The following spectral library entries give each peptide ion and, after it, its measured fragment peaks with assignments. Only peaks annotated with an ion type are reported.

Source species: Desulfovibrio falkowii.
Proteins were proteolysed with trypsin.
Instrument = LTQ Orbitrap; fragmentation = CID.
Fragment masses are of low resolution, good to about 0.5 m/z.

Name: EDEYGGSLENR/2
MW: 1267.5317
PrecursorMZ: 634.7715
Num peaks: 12
288.97 25 y2+
355.90 9 b3-H2O+
513.23 8 y4-H2O+ or y9++
519.03 27 b4-H2O+
531.31 9 y4+
570.48 21 y10++
576.08 23 b5-H2O+
576.94 11 b5-H2O+ M+1
625.85 100 prec-H2O++
675.39 38 y6+
732.37 13 y7+
895.27 15 y8+
Confidence: very strong

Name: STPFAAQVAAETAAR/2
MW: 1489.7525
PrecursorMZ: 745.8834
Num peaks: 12
504.12 11 b5+
642.95 8 y13-H2O++
651.77 100 y13++
685.38 14 b7-H2O+
689.46 50 y7+
785.30 6 b8-NH3+
788.45 15 y8+
802.36 5 b8+
926.32 7 b10-H2O+
1058.60 8 y11+
1073.55 7 b11+
1146.55 11 a12+
Confidence: very strong